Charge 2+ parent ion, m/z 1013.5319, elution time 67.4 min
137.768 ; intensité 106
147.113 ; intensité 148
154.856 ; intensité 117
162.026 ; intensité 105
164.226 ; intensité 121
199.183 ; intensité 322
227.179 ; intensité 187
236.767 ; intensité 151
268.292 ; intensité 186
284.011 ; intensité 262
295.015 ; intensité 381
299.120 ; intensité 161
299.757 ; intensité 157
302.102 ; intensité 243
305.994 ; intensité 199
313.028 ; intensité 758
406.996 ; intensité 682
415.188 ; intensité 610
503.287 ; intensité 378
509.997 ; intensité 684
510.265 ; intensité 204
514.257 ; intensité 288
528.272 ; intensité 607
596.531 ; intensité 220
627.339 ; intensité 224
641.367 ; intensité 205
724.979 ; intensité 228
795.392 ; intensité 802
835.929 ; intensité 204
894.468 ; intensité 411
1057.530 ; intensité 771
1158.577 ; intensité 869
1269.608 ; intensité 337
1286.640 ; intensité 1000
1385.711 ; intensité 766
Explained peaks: 147.113 [y1], 503.287 [y5], 795.392 [y7], 894.468 [y8], 1057.530 [y9], 1158.577 [y10], 1286.640 [y11], 1385.711 [y12], 227.179 [b2], 528.272 [b5], 1269.608 [y11-NH3], 510.265 [b5-H2O], 199.183 [a2], 302.102 [int. GDE], 415.188 [int. IGDE]
Best hit: IIGDELVQTYVYEGVEAK 0.99
Monoisotopic mass: 2025.0306 Da
Mass error: +9.2 ppm
Cleavages seen: 10 of 17
Organism: Homo sapiens
Residues whose order the peaks leave open: G3-E5, Y12-E13, G14-A17

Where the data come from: The sample originates from Homo sapiens. Ions fragmented via HCD.